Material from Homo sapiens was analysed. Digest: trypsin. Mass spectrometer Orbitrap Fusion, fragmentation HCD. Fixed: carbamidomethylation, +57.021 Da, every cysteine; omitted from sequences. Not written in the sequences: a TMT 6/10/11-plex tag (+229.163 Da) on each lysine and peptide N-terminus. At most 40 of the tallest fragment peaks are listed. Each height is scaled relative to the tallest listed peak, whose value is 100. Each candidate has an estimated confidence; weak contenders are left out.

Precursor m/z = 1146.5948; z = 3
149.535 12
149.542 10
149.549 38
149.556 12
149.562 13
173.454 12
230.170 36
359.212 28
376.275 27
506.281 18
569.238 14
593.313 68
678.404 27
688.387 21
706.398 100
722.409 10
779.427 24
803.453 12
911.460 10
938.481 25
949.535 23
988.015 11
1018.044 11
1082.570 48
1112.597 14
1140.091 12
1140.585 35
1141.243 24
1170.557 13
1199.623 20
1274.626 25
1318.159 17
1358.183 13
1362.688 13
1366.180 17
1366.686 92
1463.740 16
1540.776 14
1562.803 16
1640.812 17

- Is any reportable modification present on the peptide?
  No, there is none to report.

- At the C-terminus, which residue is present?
  K = lysine.

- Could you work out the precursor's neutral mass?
  3436.763 Da [(m/z − 1.00728) × 3].

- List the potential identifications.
  EFSLPPCVDEKDVTYSYGLGSCVK (99%)

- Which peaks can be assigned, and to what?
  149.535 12 unknown
149.542 10 unknown
149.549 38 unknown
149.556 12 unknown
149.562 13 unknown
173.454 12 unknown
230.170 36 cleaved tag
359.212 28 b1
376.275 27 y1
506.281 18 b2
569.238 14 internal PPCVD
593.313 68 b3
678.404 27 a4
688.387 21 b4-H2O
706.398 100 b4
722.409 10 y4
779.427 24 y5
803.453 12 b5
911.460 10 unknown
938.481 25 b12 2+
949.535 23 y7
988.015 11 b13 2+
1018.044 11 y14 2+
1082.570 48 y15 2+
1112.597 14 y8
1140.091 12 y16 2+
1140.585 35 parent-H2O 3+
1141.243 24 unknown
1170.557 13 unknown
1199.623 20 y9
1274.626 25 b9
1318.159 17 y19 2+
1358.183 13 y20-NH3 2+
1362.688 13 y10
1366.180 17 unknown
1366.686 92 y20 2+
1463.740 16 y11
1540.776 14 unknown
1562.803 16 y12
1640.812 17 unknown

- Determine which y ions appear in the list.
  y1, y4, y5, y7, y8, y9, y10, y11, y12, y14, y15, y16, y19 and y20.